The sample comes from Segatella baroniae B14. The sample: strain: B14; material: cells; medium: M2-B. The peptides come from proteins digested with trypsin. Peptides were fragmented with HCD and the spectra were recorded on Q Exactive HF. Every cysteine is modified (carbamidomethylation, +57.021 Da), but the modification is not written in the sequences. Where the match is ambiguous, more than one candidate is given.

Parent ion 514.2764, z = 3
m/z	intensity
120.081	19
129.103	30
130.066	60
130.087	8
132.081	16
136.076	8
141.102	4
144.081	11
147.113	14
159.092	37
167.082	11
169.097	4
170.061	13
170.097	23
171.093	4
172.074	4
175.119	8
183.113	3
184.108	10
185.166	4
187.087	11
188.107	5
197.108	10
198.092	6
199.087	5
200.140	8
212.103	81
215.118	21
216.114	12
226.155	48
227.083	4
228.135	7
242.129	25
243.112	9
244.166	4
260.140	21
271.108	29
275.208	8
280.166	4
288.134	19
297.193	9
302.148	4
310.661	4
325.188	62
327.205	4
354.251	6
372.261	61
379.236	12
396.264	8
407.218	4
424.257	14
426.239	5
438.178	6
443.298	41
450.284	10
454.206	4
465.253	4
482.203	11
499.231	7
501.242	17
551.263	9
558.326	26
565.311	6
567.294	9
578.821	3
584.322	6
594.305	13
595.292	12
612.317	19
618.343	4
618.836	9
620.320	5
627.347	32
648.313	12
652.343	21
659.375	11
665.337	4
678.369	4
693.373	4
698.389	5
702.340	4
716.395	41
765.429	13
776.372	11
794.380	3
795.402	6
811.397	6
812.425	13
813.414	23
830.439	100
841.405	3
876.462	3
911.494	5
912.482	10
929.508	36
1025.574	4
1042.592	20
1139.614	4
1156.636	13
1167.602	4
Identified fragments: 147.113: y_1, 275.208: y_2, 372.261: y_3, 443.298: y_4, 558.326: y_5, 659.375: y_6, 716.395: y_7, 830.439: y_8, 929.508: y_9, 465.253: y_9^2, 1042.592: y_10, 1156.636: y_11, 578.821: y_11^2, 627.347: y_12^2, 288.134: b_2, 499.231: b_4, 612.317: b_5, 129.103: y_1-H2O, 130.087: y_1-NH3, 354.251: y_3-H2O, 698.389: y_7-H2O, 812.425: y_8-H2O, 813.414: y_8-NH3, 911.494: y_9-H2O, 912.482: y_9-NH3, 1025.574: y_10-NH3, 1139.614: y_11-NH3, 618.343: y_12-H2O^2, 618.836: y_12-NH3^2, 482.203: b_4-NH3, 594.305: b_5-H2O, 595.292: b_5-NH3, 693.373: b_6-H2O, 260.140: a_2, 584.322: a_5, 141.102: internal AP-CO, 169.097: internal AP, 184.108: internal PN-CO, 200.140: internal NL-CO, 212.103: internal PN, 226.155: internal PK, 228.135: internal NL, 297.193: internal APK, 325.188: internal PNL, 327.205: internal NLV, 424.257: internal PNLV, 426.239: internal TPNL, 159.092: immonium W
Best candidate: WTPNLVNGTDAPKK
Confidence: firm, 99%
Modifications: none
Calculated mass: 1539.8045 Da
Protein match: Uncharacterized protein (PBR_0730, D8DT51)
Position in protein: 97-110
Organism: Segatella baroniae
Stretches of unproven order: W1-T2